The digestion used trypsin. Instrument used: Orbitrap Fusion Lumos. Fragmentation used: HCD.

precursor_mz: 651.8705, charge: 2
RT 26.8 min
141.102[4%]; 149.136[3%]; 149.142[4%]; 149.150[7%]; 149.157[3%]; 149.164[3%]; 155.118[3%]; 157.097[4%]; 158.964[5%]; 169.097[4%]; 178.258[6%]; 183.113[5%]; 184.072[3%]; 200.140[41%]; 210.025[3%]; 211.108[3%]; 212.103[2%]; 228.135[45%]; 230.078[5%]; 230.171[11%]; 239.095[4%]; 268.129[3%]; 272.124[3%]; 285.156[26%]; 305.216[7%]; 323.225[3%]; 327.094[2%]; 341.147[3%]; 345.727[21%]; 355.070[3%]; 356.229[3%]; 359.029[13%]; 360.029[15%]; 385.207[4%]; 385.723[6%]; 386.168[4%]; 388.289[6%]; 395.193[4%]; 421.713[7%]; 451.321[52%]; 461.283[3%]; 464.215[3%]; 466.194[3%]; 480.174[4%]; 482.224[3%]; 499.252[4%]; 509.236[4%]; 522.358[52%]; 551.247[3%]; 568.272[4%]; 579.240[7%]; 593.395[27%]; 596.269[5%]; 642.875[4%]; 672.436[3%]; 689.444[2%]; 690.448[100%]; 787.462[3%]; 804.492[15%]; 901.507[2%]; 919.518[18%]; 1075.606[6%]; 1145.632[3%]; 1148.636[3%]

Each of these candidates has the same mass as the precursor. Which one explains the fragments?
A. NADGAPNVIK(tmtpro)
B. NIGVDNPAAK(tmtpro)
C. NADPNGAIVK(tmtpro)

Option B. Series b and y, matched ions: 1 for A, 10 for B and 1 for C.

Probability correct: 0.99
Annotated peaks:
141.102: int PA-CO
157.097: int GV
169.097: int PA
200.140: a2+
211.108: b2-NH3+
212.103: int NP
228.135: b2+
230.078: int DN
268.129: b3-NH3+
272.124: int GVD
285.156: b3+
305.216: cleaved tag
385.207: int IGVD
386.168: int GVDN
451.321: y1+
482.224: b5-NH3+
499.252: b5+
522.358: y2+
593.395: y3+
596.269: b6-NH3+
672.436: y4-H2O+
690.448: y4+
787.462: y5-NH3+
804.492: y5+
901.507: y6-H2O+
919.518: y6+
1075.606: y8+